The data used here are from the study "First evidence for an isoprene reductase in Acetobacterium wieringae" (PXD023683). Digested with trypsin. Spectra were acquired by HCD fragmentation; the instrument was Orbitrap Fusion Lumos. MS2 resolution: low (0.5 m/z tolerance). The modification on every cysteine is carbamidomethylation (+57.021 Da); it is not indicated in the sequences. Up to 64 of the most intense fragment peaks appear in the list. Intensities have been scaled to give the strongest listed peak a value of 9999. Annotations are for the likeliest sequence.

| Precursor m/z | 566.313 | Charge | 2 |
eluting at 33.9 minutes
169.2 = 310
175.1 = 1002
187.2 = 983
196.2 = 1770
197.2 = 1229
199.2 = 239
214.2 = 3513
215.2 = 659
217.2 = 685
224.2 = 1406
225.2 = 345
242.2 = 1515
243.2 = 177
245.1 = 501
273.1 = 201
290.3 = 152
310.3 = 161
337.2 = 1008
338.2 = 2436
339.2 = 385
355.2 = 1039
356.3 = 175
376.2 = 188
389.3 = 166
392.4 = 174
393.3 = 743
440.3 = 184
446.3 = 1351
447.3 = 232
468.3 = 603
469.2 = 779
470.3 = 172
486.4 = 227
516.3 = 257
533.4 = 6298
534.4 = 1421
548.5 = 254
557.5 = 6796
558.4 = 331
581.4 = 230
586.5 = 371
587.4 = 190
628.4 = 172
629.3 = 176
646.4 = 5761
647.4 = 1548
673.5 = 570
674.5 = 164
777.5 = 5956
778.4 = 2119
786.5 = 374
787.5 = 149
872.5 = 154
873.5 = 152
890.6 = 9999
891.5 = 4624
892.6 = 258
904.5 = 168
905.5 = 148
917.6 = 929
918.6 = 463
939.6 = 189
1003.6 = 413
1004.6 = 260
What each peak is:
- y8, 890.6
- precursor-H2O 2+, 557.5
- y5, 533.4
- y7, 777.5
- y6, 646.4
- y8 13C, 891.5
- a2, 214.2
- b3-NH3, 338.2
- y7 13C, 778.4
- y6 13C, 647.4
- b2, 242.2
- y5 13C, 534.4
- b2-H2O, 224.2
- y4, 446.3
- b3, 355.2
- b3-H2O, 337.2
- y1, 175.1
- b4-NH3, 469.2
- b4-H2O, 468.3
- y9, 1003.6
- y9 13C, 1004.6
- y5-NH3, 516.3
- y4 13C, 447.3
- b5-H2O, 581.4
- b4, 486.4
- y2-NH3, 273.1
- b9-H2O, 939.6
- b3 13C, 356.3
- b4-NH3 13C, 470.3
- y3, 389.3
Possible sequences:
1. QILMISGVDR (confidence 0.99)
Calculated mass: 1130.6118 Da
Explained intensity: 82%
Backbone bonds with an ion: 8 of 9
Order not fixed by the main ion series: V8-D9